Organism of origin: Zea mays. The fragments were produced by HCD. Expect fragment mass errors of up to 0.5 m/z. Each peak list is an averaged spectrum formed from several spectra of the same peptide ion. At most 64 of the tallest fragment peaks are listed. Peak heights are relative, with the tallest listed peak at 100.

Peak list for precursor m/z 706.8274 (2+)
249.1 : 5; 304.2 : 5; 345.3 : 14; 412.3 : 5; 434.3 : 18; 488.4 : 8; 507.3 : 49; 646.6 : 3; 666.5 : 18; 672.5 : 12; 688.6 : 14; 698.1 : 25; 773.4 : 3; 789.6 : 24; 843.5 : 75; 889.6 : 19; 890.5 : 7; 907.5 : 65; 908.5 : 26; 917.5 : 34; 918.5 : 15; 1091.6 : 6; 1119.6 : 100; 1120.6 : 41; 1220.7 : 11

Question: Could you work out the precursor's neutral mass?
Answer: 1411.640 Da [(m/z − 1.00728) × 2].

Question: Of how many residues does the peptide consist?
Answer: The peptide has 12 residues.

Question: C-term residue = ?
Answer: The residue is lysine (K).

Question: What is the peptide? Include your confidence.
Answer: RFSDPSVQSDM[+15.9949]K
Probability correct: 0.99

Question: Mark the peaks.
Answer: 1119.6 -> b10, 907.5 -> y8, 1120.6 -> b10 iso1, 917.5 -> b8, 908.5 -> y8 iso1, 698.1 -> prec-H2O 2+, 789.6 -> b7, 889.6 -> a8 or y8-H2O, 918.5 -> b8 iso1, 672.5 -> b6-H2O, 488.4 -> b4-H2O, 304.2 -> b2

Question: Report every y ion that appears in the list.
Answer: y8.

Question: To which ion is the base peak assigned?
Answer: Assignment for m/z 1119.6: b10, i.e. the first 10 residues (RFSDPSVQSD), charge 1+.

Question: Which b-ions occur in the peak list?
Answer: b2, b7, b8 and b10.